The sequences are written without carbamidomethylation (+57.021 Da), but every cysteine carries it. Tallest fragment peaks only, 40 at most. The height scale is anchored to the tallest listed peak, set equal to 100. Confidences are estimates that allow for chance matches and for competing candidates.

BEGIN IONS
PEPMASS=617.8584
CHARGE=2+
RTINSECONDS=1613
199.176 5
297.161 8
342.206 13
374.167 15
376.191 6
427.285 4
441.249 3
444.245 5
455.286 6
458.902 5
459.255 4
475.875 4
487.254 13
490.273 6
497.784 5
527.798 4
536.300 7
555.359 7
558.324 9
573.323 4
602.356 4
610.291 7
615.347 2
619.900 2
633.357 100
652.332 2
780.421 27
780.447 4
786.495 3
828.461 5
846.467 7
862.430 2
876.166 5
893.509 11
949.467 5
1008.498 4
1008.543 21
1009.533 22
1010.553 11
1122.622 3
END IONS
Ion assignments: 342.206 is b3; 374.167 is int(PFE); 455.286 is b4; 487.254 is int(PFEI); 536.300 is y4; 602.356 is b5; 615.347 is y5-H2O; 633.357 is y5; 780.421 is y6; 828.461 is b7-H2O; 846.467 is b7; 893.509 is y7; 1008.543 is y8
Plausible peptides:
- ILDLFPFEIK | 99%
Chemical formula: C62H95N11O15
Calculated monoisotopic mass: 1233.7009 Da
Mass error: +1.1 ppm
Protein: Cell morphogenesis protein PAG1 (TAO3, P40468)
Residues: 1547-1556
Measured neutral mass: 1233.702 Da
Order not shown by the fragments: E8-K10

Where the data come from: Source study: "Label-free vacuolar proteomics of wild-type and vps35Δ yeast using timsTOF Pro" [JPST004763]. Species of origin: Saccharomyces cerevisiae. Isolated vacuoles digested with the iST kit; label-free DDA-PASEF on a timsTOF Pro; searched against UniProt yeast with PEAKS Studio X at 1% FDR. Sample conditions: strain: BY4741; material: isolated vacuoles; genotype: vps35 deletion; time: stationary phase. Digested with trypsin. MS/MS acquired on timsTOF Pro.